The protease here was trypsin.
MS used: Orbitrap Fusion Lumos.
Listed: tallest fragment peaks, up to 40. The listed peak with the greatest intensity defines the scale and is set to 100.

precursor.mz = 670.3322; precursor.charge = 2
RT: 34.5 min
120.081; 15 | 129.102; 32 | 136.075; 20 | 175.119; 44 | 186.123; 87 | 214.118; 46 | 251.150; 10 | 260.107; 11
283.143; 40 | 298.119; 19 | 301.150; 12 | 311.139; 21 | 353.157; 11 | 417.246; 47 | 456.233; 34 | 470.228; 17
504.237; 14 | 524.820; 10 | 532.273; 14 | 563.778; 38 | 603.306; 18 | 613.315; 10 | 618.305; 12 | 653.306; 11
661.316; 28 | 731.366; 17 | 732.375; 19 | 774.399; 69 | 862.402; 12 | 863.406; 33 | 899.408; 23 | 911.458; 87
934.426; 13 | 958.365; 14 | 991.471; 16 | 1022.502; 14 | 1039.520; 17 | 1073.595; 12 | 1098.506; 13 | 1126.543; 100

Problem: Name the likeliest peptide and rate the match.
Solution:
1) NVSQHLEDLER | 99%

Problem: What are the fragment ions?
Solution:
175.119  y1
417.246  y3
532.273  y4
661.316  y5
774.399  y6
911.458  y7
456.233  y7++
1039.520  y8
1126.543  y9
563.778  y9++
613.315  y10++
214.118  b2
301.150  b3
1022.502  y8-NH3
283.143  b3-H2O
186.123  a2
251.150  int HL
353.157  int SQH

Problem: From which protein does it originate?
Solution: Utrophin (UTRN, P46939), residues 782 to 792.

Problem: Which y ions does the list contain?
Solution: y1, y3, y4, y5, y6, y7, y8, y9 and y10.

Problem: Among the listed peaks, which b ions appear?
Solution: b2 and b3.

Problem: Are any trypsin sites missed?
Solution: None present.